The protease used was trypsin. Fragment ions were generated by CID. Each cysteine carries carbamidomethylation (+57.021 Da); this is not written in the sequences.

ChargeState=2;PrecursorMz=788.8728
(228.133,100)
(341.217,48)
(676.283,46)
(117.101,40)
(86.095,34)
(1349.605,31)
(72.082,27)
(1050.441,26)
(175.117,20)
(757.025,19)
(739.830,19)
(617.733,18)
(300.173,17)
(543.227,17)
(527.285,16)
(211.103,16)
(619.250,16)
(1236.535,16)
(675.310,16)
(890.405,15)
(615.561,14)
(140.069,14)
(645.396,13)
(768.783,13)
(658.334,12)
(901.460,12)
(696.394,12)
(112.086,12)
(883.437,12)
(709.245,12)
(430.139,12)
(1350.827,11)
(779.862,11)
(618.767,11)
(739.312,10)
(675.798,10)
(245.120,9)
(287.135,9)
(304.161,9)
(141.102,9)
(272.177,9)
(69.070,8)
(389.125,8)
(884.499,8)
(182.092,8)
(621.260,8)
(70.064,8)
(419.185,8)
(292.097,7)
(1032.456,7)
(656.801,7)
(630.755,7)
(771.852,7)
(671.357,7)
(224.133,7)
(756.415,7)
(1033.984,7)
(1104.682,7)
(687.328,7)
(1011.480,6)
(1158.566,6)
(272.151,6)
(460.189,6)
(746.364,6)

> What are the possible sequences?
VQLWCTIGAEDER
Assignment confidence: 0.99

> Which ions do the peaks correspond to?
228.133 [b2], 341.217 [b3], 676.283 [y6], 86.095 [L/I immonium], 1349.605 [y11], 72.082 [V immonium], 1050.441 [y9], 175.117 [y1], 1236.535 [y10], 675.310 [y11(2+)], 890.405 [y8], 901.460 [b7], 112.086 [R-NH3 immonium], 883.437 [b7-H2O], 779.862 [p-H2O(2+)], 618.767 [y10(2+)], 287.135 [y2-NH3], 304.161 [y2], 419.185 [y3], 1032.456 [y9-H2O], 687.328 [b5], 1158.566 [b10]

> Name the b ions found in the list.
b2, b3, b5, b7 and b10.

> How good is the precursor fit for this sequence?
Referenced to the computed m/z of 788.8748, the error is -2.6 ppm.